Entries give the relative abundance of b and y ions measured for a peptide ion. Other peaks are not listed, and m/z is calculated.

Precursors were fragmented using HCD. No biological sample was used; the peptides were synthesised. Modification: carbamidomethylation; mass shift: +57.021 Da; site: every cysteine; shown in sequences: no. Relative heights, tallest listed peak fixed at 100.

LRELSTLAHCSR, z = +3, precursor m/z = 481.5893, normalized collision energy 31
175.119	10	y1
262.151	11	y2
270.192	3	b2
280.124	82	y4 2+
300.179	2	b5 2+
315.642	36	y5 2+
350.703	3	b6 2+
372.185	11	y6 2+
399.235	4	b3
407.245	2	b7 2+
422.182	73	y3
422.708	5	y7 2+
442.764	1	b8 2+
466.224	3	y8 2+
511.293	5	b9 2+
512.319	10	b4
522.766	2	y9 2+
559.241	100	y4
587.288	5	y10 2+
599.351	11	b5
630.278	89	y5
700.399	73	b6
743.362	13	y6
813.483	32	b7
844.409	4	y7
884.520	36	b8
931.441	1	y8

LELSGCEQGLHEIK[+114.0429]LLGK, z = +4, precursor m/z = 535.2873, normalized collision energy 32
147.113	17	y1
204.134	51	y2
243.134	100	b2
317.218	30	y3
356.218	19	b3
430.302	21	y4
443.250	12	b4
500.271	12	b5
526.317	37	y8 2+
546.959	12	y13 3+
582.859	10	y9 2+
611.369	83	y10 2+
660.302	12	b6
672.440	19	y5
675.399	21	y11 2+
739.920	34	y12 2+
785.524	16	y6
819.935	17	y13 2+
848.446	39	y14 2+
891.962	71	y15 2+
914.567	24	y7
1051.626	18	y8
1221.731	8	y10

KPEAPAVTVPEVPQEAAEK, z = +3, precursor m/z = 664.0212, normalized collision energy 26
147.113	1	y1
347.193	2	y3
386.695	10	y7 2+
397.724	8	b8 2+
418.230	1	y4
426.235	3	b4
436.230	3	y8 2+
447.258	3	b9 2+
547.272	1	y5
549.277	100	y10 2+
560.306	2	b11 2+
594.325	7	b6
598.812	5	y11 2+
609.840	2	b12 2+
649.335	1	y12 2+
693.393	13	b7
772.384	48	y7
794.441	32	b8
871.452	10	y8
893.509	55	b9
1000.495	6	y9
1097.547	85	y10
1119.604	4	b11
1218.673	3	b12

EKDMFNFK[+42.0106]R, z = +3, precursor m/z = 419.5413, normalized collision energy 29
175.119	36	y1
246.650	13	y3 2+
258.145	9	b2
345.224	74	y2
373.172	8	b3
492.293	100	y3
504.212	7	b4
564.287	2	y8 2+
606.336	63	y4
753.404	8	y5

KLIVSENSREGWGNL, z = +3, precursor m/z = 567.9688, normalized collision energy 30
132.102	69	y1
242.186	17	b2
246.145	15	y2
303.166	4	y3
355.270	27	b3
454.339	31	b4
514.298	17	b9 2+
541.371	10	b5
578.820	12	b10 2+
607.330	37	b11 2+
700.370	38	b12 2+
728.881	67	b13 2+
784.456	4	b7
785.902	100	b14 2+
787.402	29	y14 2+
918.443	2	y8
1213.654	2	b11